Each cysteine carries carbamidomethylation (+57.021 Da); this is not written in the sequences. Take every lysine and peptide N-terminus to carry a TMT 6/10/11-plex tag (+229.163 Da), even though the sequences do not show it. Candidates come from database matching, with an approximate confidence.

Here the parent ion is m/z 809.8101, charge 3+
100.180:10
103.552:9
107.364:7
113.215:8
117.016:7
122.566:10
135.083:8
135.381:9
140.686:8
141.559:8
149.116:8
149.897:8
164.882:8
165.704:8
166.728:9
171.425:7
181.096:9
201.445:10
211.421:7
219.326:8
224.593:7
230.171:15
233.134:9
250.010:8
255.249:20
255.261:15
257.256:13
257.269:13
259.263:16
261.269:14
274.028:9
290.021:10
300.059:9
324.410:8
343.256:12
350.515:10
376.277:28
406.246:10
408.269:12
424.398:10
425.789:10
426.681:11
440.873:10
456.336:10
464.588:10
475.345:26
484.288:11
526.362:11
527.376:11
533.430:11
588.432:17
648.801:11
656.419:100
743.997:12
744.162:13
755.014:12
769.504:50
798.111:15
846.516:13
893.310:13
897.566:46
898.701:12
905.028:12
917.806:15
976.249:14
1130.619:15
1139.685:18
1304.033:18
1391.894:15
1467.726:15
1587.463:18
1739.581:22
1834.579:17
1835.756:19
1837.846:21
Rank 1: LIAEIQLEQQSVEELVK
Conf.: 0.99
PTMs: only the fixed ones | Formula: C103[13C]8H189N23[15N]2O34 | Bonds covered: 11 of 16 | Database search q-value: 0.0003 | Protein match: Vitellogenin (MGAL_10B083961, A0A8B6F3S5) | Position in protein: 1768-1784
Peak annotations: 230.17 -> intact tag, 343.26 -> b1, 376.28 -> y1, 456.34 -> b2, 475.35 -> y2, 527.38 -> b3, 588.43 -> y3, 656.42 -> b4, 769.50 -> b5, 846.52 -> y5, 897.57 -> b6, 1139.69 -> b8

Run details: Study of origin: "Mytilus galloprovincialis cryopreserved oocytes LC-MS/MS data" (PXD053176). Organism(s): Mytilus galloprovincialis. Recorded for this sample: material: oocytes; multiplexed conditions: seawater control, DMSO 1.5 M, ethylene glycol 1.5 M, each cryoprotectant with flash freezing or monitored slow freezing; fraction: 4. Proteolytic enzyme: trypsin. Acquired on LTQ Orbitrap Elite.